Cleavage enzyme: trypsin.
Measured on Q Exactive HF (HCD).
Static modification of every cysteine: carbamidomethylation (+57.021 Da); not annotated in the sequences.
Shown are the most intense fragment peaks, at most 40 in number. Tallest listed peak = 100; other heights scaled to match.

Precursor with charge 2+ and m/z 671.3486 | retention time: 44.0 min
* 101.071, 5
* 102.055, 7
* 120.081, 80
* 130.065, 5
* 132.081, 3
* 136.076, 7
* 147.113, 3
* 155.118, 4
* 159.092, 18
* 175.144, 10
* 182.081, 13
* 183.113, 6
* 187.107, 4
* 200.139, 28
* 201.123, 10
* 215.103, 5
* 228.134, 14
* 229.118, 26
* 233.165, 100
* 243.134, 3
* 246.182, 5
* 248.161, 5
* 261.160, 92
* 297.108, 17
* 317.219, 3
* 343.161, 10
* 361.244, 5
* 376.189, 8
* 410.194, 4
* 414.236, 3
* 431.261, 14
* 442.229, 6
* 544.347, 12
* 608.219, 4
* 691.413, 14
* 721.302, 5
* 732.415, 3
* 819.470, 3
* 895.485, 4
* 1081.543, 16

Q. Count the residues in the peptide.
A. A total of 11 residues.

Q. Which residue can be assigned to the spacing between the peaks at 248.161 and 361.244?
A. That is a gap of 113.083, so it matches leucine or isoleucine (L/I) (residue mass 113.084).

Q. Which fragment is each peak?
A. [(233.17, "a2"), (261.16, "b2"), (120.08, "F immonium"), (1081.54, "y9"), (136.08, "Y immonium"), (102.06, "E immonium"), (248.16, "y2"), (361.24, "y3"), (895.49, "y7"), (147.11, "y1"), (732.42, "y6"), (243.13, "int EI")]

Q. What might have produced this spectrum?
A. LFGEYEEIITK, probability 0.99

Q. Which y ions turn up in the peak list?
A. y1, y2, y3, y6, y7 and y9.